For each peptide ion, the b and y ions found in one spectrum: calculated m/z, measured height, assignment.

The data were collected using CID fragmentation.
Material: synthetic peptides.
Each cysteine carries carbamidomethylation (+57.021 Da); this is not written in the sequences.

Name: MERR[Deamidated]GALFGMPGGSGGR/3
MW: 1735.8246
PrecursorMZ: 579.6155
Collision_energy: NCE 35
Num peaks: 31
261.090 1 b2
289.162 1 y3
294.148 49 y7(2+)
359.669 5 y8(2+)
376.194 2 y4
408.213 3 b7(2+)
417.191 1 b3
433.215 6 y5
461.714 7 y10(2+)
481.747 8 b8(2+)
490.237 15 y6
510.258 12 b9(2+)
518.256 1 y11(2+)
553.774 11 y12(2+)
574.277 1 b4
587.290 100 y7
624.305 3 b11(2+)
652.816 3 b12(2+)
681.326 3 b13(2+)
702.335 2 b6
718.330 5 y8
724.842 1 b14(2+)
738.878 3 y15(2+)
775.352 16 y9
781.864 1 b16(2+)
803.399 1 y16(2+)
815.419 7 b7
922.420 5 y10
962.488 2 b8
1019.509 3 b9
1150.550 23 b10

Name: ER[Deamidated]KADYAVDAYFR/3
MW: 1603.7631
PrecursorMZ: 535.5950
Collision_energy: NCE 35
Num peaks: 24
278.648 1 y4(2+)
287.135 1 b2
322.187 11 y2
336.161 6 y5(2+)
382.682 1 b6(2+)
385.695 14 y6(2+)
418.201 13 b7(2+)
421.214 2 y7(2+)
467.735 37 b8(2+)
485.251 38 y3
486.267 10 b4
502.745 3 y8(2+)
525.249 9 b9(2+)
556.288 32 y4
560.259 7 y9(2+)
601.294 2 b5
642.299 2 b11(2+)
659.825 4 y11(2+)
671.315 100 y5
764.357 1 b6
770.383 22 y6
835.394 8 b7
841.420 2 y7
934.463 1 b8

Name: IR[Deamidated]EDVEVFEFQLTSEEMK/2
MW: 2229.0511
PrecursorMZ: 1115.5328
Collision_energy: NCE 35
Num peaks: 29
400.219 2 b3
407.196 3 y3
536.238 4 y4
614.314 11 b5
623.271 22 y5
694.824 6 y11(2+)
697.335 4 b11(2+)
724.318 67 y6
743.357 6 b6
744.358 6 y12(2+)
837.402 65 y7
842.425 15 b7
847.917 7 b14(2+)
965.461 54 y8
976.960 8 b16(2+)
980.448 10 y16(2+)
989.494 9 b8
1241.572 52 y10
1265.605 14 b10
1388.640 100 y11
1393.663 4 b11
1487.709 64 y12
1506.747 7 b12
1607.795 8 b13
1616.751 43 y13
1715.820 12 y14
1823.870 9 b15
1830.847 11 y15
1959.889 9 y16

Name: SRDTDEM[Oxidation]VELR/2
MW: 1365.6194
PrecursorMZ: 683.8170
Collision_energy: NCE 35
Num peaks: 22
244.140 9 b2
288.203 60 y2
359.167 10 b3
417.246 1 y3
426.164 2 b7(2+)
504.737 4 y8(2+)
516.314 3 y4
540.219 17 b9(2+)
562.250 4 y9(2+)
575.242 100 b5
596.761 7 b10(2+)
640.301 13 y10(2+)
663.349 98 y5
704.285 25 b6
792.392 70 y6
851.320 6 b7
907.419 2 y7
950.388 6 b8
1008.467 12 y8
1079.431 70 b9
1123.494 14 y9
1192.515 8 b10

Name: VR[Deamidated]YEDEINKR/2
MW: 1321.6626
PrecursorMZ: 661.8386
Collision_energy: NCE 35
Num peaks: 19
257.161 10 b2
303.214 3 y2
330.195 1 y5(2+)
387.709 2 y6(2+)
417.257 8 y3
420.224 4 b3
452.230 1 y7(2+)
530.341 10 y4
533.762 70 y8(2+)
549.267 5 b4
574.783 7 b9(2+)
612.304 16 y9(2+)
774.410 18 y6
793.336 4 b6
903.453 14 y7
906.420 1 b7
1020.463 2 b8
1066.516 100 y8
1148.558 3 b9

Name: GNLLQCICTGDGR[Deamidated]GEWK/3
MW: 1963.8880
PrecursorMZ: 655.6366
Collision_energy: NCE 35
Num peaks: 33
285.156 22 b3
333.192 14 y2
338.674 5 y5(2+)
367.185 4 y6(2+)
398.240 27 b4
424.698 2 y7(2+)
453.209 17 y8(2+)
462.235 5 y3
503.733 22 y9(2+)
519.256 33 y4
526.298 37 b5
583.748 100 y10(2+)
640.290 62 y11(2+)
676.341 6 y5
686.329 21 b6
720.306 78 y12(2+)
723.827 3 b13(2+)
733.363 19 y6
752.338 6 b14(2+)
784.335 64 y13(2+)
799.413 40 b7
816.859 27 b15(2+)
840.877 11 y14(2+)
848.390 10 y7
897.419 5 y15(2+)
905.411 11 y8
909.898 17 b16(2+)
954.441 2 y16(2+)
959.444 6 b8
1006.459 13 y9
1060.491 5 b9
1117.513 4 b10
1166.490 2 y10

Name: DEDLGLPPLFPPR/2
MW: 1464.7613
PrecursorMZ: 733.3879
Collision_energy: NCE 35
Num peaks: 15
360.104 3 b3
369.224 14 y3
473.188 4 b4
516.293 6 y4
530.209 3 b5
611.353 2 y11(2+)
629.377 1 y5
643.293 69 b6
726.430 2 y6
823.482 100 y7
936.567 4 y8
950.483 6 b9
993.588 12 y9
1097.551 19 b10
1106.672 1 y10

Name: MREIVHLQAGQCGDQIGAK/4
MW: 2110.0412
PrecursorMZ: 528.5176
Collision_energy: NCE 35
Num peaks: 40
218.150 3 y2
258.661 2 y5(2+)
275.171 15 y3
316.174 3 y6(2+)
336.520 1 b8(3+)
344.685 5 y7(2+)
360.199 1 b9(3+)
379.206 3 b10(3+)
388.255 11 y4
417.191 1 b3
421.892 50 b11(3+)
424.700 31 y8(2+)
440.247 2 b7(2+)
475.236 36 b12(3+)
488.729 5 y9(2+)
494.243 10 b13(3+)
494.909 4 y14(3+)
504.276 7 b8(2+)
516.314 23 y5
517.240 15 y10(2+)
539.795 9 b9(2+)
565.626 1 y16(3+)
568.306 23 b10(2+)
575.272 14 b15(3+)
608.640 1 y17(3+)
612.966 23 b16(3+)
616.788 1 y12(2+)
629.344 2 b5
631.341 28 y6
632.335 100 b11(2+)
655.652 17 b18(3+)
673.330 1 y13(2+)
688.362 50 y7
712.350 10 b12(2+)
740.861 6 b13(2+)
741.860 4 y14(2+)
798.375 2 b14(2+)
848.393 12 y8
862.404 12 b15(2+)
947.457 2 b17(2+)

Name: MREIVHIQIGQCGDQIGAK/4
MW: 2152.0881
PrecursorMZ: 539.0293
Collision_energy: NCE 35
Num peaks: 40
218.150 3 y2
258.661 2 y5(2+)
275.171 17 y3
293.834 2 b7(3+)
316.174 3 y6(2+)
344.685 5 y7(2+)
374.215 1 b9(3+)
388.255 13 y4
393.222 7 b10(3+)
417.191 1 b3
424.700 30 y8(2+)
435.908 47 b11(3+)
440.247 2 b7(2+)
489.252 55 b12(3+)
504.276 10 b8(2+)
508.924 11 y14(3+)
516.314 23 y5
517.240 15 y10(2+)
530.276 37 b4
546.601 9 b14(3+)
560.818 16 b9(2+)
573.782 2 y11(2+)
579.642 7 y16(3+)
589.329 45 b10(2+)
626.982 31 b16(3+)
629.344 16 b5
631.341 29 y6
637.812 6 y12(2+)
645.989 18 b17(3+)
653.358 100 b11(2+)
669.668 21 b18(3+)
688.362 62 y7
694.354 2 y13(2+)
733.374 15 b12(2+)
761.885 9 b13(2+)
762.883 2 y14(2+)
812.417 3 y15(2+)
819.398 6 b14(2+)
848.393 20 y8
883.427 17 b15(2+)

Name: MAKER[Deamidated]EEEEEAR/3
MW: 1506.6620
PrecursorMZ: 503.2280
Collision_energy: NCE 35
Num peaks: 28
175.119 13 y1
203.085 7 b2
230.615 2 b4(2+)
246.156 37 y2
252.624 3 y4(2+)
309.157 1 b5(2+)
317.146 1 y5(2+)
331.180 2 b3
373.679 7 b6(2+)
375.199 20 y3
381.667 8 y6(2+)
438.200 13 b7(2+)
446.188 6 y7(2+)
460.222 5 b4
504.241 2 y4
524.731 1 y8(2+)
567.243 5 b9(2+)
589.252 4 y9(2+)
617.308 6 b5
631.764 21 b10(2+)
633.284 36 y5
653.299 31 y10(2+)
667.282 9 b11(2+)
688.818 100 y11(2+)
746.350 6 b6
762.326 12 y6
875.393 3 b7
891.369 3 y7

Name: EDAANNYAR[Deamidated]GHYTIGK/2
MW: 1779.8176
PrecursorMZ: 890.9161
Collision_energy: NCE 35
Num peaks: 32
316.114 2 b3
317.218 4 y3
418.266 13 y4
501.194 2 b5
532.226 2 b10(2+)
581.329 23 y5
615.237 5 b6
640.823 4 y11(2+)
682.287 1 b12(2+)
697.844 16 y12(2+)
718.388 9 y6
733.363 16 y13(2+)
768.881 69 y14(2+)
775.410 100 y7
778.300 11 b7
789.353 2 b14(2+)
817.863 8 b15(2+)
826.395 13 y15(2+)
849.337 17 b8
932.495 16 y8
1003.532 28 y9
1006.422 3 b9
1063.444 2 b10
1166.595 12 y10
1200.503 10 b11
1280.638 8 y11
1363.566 11 b12
1394.681 5 y12
1464.614 5 b13
1465.718 4 y13
1577.698 17 b14
1634.719 3 b15

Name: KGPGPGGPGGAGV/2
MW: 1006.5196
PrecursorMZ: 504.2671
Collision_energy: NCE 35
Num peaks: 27
175.108 31 y2
186.124 18 b2
246.145 11 y3
247.640 2 b6(2+)
276.150 6 b7(2+)
283.176 5 b3
303.166 2 y4
340.198 17 b4
360.188 2 y5
381.698 11 b10(2+)
417.217 58 b11(2+)
437.251 33 b5
445.728 86 b12(2+)
457.241 32 y6
494.272 55 b6
514.262 7 y7
551.294 25 b7
571.283 3 y8
648.346 4 b8
668.336 20 y9
705.368 28 b9
725.358 2 y10
762.389 29 b10
822.410 36 y11
833.426 100 b11
879.432 4 y12
890.448 13 b12